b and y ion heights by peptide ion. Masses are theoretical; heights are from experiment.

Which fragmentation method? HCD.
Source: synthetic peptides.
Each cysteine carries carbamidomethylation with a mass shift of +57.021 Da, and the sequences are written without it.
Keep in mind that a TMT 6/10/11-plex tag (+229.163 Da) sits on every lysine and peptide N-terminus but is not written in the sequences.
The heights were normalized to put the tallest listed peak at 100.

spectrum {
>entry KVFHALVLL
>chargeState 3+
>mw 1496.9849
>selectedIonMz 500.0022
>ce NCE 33
Ion m/z,intensity,Ion
132.102,5,y1
245.186,16,y2
417.286,7,b3 2+
485.816,41,b4 2+
521.334,100,b5 2+
577.876,95,b6 2+
627.410,48,b7 2+
683.952,3,b8 2+
}

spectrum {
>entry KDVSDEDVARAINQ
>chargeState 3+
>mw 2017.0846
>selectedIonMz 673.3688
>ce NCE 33
Ion m/z,intensity,Ion
147.076,15,y1
261.119,13,y2
294.218,8,b1 2+
351.731,100,b2 2+
374.203,1,y3
401.265,18,b3 2+
444.781,9,b4 2+
502.295,70,b5 2+
566.816,12,b6 2+
587.428,2,b1
601.342,8,y5
624.330,62,b7 2+
672.379,6,y6
702.455,2,b2
709.382,10,b9 2+
771.447,26,y7
787.433,3,b10 2+
822.951,3,b11 2+
879.494,4,b12 2+
886.474,9,y8
936.515,4,b13 2+
1015.517,16,y9
1130.544,3,y10
1217.576,8,y11
1316.644,8,y12
}

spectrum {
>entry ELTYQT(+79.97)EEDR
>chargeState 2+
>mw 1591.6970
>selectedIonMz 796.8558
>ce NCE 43
Ion m/z,intensity,Ion
175.119,100,y1
290.146,40,y2
359.213,88,b1
419.188,21,y3
472.297,48,b2
548.231,12,y4
573.345,60,b3
736.408,23,b4
864.466,10,b5
}

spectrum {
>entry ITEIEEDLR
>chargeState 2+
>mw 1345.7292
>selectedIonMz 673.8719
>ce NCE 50
Ion m/z,intensity,Ion
175.119,76,y1
288.203,100,y2
343.254,20,b1
403.230,2,y3
444.302,12,b2
532.273,2,y4
573.345,24,b3
686.429,3,b4
815.471,2,b5
}

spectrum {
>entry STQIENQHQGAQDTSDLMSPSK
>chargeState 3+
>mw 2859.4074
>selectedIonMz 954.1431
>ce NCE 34
Ion m/z,intensity,Ion
317.202,7,b1
376.276,22,y1
418.250,5,b2
463.308,7,y2
546.308,22,b3
560.361,100,y3
584.301,34,b8 2+
647.393,78,y4
648.331,43,b9 2+
659.393,24,b4
676.841,35,b10 2+
712.360,30,b11 2+
776.389,21,b12 2+
778.433,40,y5
788.435,31,b5
833.903,31,b13 2+
847.417,2,y14 2+
884.427,5,b14 2+
891.517,33,y6
902.478,23,b6
915.946,9,y15 2+
927.943,4,b15 2+
985.456,39,b16 2+
1006.544,13,y7
1030.537,50,b7
1041.998,15,b17 2+
1093.576,17,y8
1107.518,7,b18 2+
1151.034,3,b19 2+
1167.596,16,b8
1194.624,21,y9
1295.654,6,b9
1309.651,11,y10
1352.676,7,b10
1437.709,7,y11
1508.746,4,y12
1565.768,13,y13
1693.826,3,y14
}

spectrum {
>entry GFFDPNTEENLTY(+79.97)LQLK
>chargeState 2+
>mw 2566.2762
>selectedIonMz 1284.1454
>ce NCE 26
Ion m/z,intensity,Ion
287.192,1,b1
376.276,16,y1
434.260,4,b2
489.360,7,y2
581.328,7,b3
617.418,7,y3
696.355,100,b4
730.502,5,y4
907.451,3,b6
936.471,2,y13 2+
973.532,4,y5
1008.499,3,b7
1074.580,3,y6
1137.541,6,b8
1187.664,2,y7
1266.584,8,b9
1301.707,5,y8
1380.627,3,b10
1493.711,2,b11
1594.759,3,b12
1871.935,25,y13
1950.872,2,b14
}

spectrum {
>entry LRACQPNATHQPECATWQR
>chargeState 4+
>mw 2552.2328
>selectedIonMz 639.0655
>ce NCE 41
Ion m/z,intensity,Ion
175.119,41,y1
303.178,11,y2
365.715,5,b4 2+
429.745,23,b5 2+
478.271,13,b6 2+
489.257,12,y3
502.931,8,b11 3+
535.292,100,b7 2+
570.811,85,b8 2+
590.305,18,y4
621.335,68,b9 2+
661.342,20,y5
689.864,12,b10 2+
753.893,6,b11 2+
821.372,37,y6
858.482,11,b5
950.415,26,y7
1047.468,77,y8
1069.577,6,b7
1241.662,11,b9
}

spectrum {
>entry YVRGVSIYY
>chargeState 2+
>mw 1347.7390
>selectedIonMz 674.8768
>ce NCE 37
Ion m/z,intensity,Ion
182.081,41,y1
345.145,64,y2
353.216,14,b4 2+
393.234,25,b1
402.750,11,b5 2+
446.266,100,b6 2+
492.302,26,b2
502.808,60,b7 2+
584.340,70,b8 2+
648.403,11,b3
705.424,4,b4
804.493,10,b5
891.525,49,b6
956.520,19,y8
1004.609,34,b7
1167.672,7,b8
}

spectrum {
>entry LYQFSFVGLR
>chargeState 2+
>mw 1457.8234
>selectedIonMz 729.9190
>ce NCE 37
Ion m/z,intensity,Ion
175.119,73,y1
288.203,4,y2
343.254,85,b1
345.224,14,y3
444.293,11,y4
506.318,36,b2
591.361,9,y5
634.376,54,b3
678.393,20,y6
781.445,29,b4
825.462,31,y7
868.477,57,b5
953.520,40,y8
1015.545,46,b6
1114.613,23,b7
1116.584,100,y9
1171.635,34,b8
1284.719,18,b9
}

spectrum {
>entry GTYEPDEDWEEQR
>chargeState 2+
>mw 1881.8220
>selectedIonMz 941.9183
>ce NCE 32
Ion m/z,intensity,Ion
175.119,27,y1
287.192,14,b1
303.178,50,y2
388.239,21,b2
432.220,20,y3
551.303,23,b3
561.263,5,y4
680.345,83,b4
747.342,100,y5
777.398,2,b5
862.369,12,y6
892.425,39,b6
991.412,39,y7
1021.468,11,b7
1106.438,2,y8
1136.495,59,b8
1203.491,45,y9
1322.574,8,b9
1332.534,6,y10
1451.616,10,b10
1495.597,7,y11
1580.659,9,b11
1596.645,4,y12
1708.718,4,b12
}